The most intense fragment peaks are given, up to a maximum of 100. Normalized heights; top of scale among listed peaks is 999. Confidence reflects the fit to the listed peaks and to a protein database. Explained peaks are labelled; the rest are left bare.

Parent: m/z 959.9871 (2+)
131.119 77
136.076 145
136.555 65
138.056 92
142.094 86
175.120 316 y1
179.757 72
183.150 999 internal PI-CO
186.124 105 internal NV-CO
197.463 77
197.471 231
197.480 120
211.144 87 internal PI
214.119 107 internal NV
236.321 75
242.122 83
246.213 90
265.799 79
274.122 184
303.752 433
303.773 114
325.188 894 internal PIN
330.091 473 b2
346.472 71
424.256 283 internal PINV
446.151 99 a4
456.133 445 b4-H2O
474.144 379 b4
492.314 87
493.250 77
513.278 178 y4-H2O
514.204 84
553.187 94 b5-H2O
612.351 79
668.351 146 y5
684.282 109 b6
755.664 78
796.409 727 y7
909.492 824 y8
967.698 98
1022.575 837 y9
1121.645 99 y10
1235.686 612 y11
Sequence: C[+39.9949]WGSPINVILGAHNIER
P(correct): 75%
Other contenders: none of these, probability 25%
Measured neutral mass: 1917.960 Da

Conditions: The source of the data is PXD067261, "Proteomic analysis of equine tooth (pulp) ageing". The sample was taken from Equus caballus. The protease here was trypsin. Note that the instrument was Q Exactive HF.